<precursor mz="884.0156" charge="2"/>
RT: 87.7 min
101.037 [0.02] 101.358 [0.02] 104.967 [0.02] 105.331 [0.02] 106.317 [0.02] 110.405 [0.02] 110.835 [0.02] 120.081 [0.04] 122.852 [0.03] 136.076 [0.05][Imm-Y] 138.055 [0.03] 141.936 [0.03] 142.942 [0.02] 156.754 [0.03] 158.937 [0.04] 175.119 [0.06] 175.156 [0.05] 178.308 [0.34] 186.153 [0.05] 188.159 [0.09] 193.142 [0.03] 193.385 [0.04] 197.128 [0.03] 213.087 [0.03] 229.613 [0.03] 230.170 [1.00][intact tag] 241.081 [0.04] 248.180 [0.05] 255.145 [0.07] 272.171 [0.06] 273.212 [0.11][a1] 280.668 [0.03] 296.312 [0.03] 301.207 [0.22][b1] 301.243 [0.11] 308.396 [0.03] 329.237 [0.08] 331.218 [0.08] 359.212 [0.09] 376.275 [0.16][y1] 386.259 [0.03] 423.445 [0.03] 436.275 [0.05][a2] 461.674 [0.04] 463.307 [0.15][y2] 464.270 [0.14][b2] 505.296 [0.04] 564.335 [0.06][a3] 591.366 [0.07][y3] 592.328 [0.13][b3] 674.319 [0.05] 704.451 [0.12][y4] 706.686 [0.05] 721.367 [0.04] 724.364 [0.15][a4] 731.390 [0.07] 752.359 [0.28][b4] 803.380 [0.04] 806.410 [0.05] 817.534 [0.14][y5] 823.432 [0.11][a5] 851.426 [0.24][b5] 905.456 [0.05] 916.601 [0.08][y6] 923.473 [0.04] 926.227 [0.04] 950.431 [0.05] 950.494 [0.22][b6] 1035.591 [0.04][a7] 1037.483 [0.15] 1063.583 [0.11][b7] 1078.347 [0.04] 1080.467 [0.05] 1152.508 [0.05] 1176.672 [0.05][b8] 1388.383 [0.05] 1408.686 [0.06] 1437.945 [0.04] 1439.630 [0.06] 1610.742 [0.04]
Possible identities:
1. [TMT6plex]-AYQC[Carbamidomethyl]VVLLQSK[TMT6plex] | 0.99
Chemical formula: C74[13C]8H137N17[15N]2O21S
Mass error: +0.0 ppm
Matched intensity: 55%
Cleavages seen: 10 of 10
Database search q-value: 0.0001
Protein: Arginine--tRNA ligase, cytoplasmic (Rars1, Q9D0I9)
Protein's organism: Mus musculus
Stretches of unproven order: none
Probably mixed in: [TMT6plex]-VTWDSSFC[Carbamidomethyl]AVNPR, 2+, precursor 884.44. Ions: 175.119 [y1] | 272.171 [y2] | 731.390 [b4] | 905.456 [b6] | 1037.483 [y9] | 1152.508 [y10] | 1439.630 [y12]

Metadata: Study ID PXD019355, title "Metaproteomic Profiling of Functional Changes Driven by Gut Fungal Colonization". The sample was sourced from Mus musculus. Recorded for this sample: material: jejunal tissue. Enzyme used for proteolysis: trypsin. Data were collected with HCD fragmentation on Orbitrap Fusion Lumos.